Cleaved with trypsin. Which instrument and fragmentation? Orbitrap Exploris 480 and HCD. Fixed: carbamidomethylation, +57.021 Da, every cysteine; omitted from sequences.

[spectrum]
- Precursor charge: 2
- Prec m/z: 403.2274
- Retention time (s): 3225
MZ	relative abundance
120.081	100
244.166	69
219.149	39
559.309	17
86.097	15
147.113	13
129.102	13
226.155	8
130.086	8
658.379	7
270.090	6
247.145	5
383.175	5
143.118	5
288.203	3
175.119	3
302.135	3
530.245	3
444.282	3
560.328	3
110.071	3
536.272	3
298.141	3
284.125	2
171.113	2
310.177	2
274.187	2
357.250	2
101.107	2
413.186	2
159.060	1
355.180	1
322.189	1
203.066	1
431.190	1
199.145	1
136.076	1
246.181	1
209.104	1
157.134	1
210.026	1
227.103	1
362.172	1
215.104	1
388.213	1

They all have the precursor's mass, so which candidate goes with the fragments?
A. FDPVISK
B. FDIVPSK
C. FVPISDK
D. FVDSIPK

Choice D (FVDSIPK). Series b and y, matched ions: 2 for A, 2 for B, 4 for C and 8 for D.

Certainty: firm
Peak identities: y1 147.11; y2 244.17; y3 357.25; y4 444.28; y5 559.31; y6 658.38; b2 247.15; b3 362.17; y1-H2O 129.10; y1-NH3 130.09; y2-H2O 226.16; b4-H2O 431.19; a2 219.15; int(DS) 203.07; int(VD) 215.10; int(VDS-H2O) 284.13; int(VDS) 302.14; Imm-L/I 86.10; Imm-K 101.11; Imm-F 120.08